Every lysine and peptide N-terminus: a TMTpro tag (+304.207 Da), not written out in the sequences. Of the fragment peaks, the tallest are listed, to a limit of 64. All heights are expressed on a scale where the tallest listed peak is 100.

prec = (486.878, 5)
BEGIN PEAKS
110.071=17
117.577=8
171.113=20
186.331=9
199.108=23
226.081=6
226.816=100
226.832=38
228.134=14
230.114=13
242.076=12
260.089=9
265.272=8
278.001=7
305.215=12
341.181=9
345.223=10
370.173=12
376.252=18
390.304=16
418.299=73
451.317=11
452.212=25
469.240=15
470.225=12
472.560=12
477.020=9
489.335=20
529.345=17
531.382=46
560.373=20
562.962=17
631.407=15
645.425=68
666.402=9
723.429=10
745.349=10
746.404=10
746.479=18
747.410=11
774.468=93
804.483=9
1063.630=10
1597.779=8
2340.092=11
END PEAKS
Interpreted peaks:
y3: 345.223
y5: 529.345
y6: 666.402
y7: 723.429
y10: 1063.630
y15+++: 562.962
b1: 376.252
b2: 489.335
b3: 560.373
b4: 631.407
H immonium: 110.071
cleaved tag: 305.215
Shortlist:
1) AIAAIPEMHELNIGHAIIGR (prob. 50%)
2) AIAALPEMHELNIGHAIIGR (prob. 50%)
Neutral mass: 2429.354 Da

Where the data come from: Enzymatic digestion was performed using trypsin. The instrument was Orbitrap Fusion Lumos.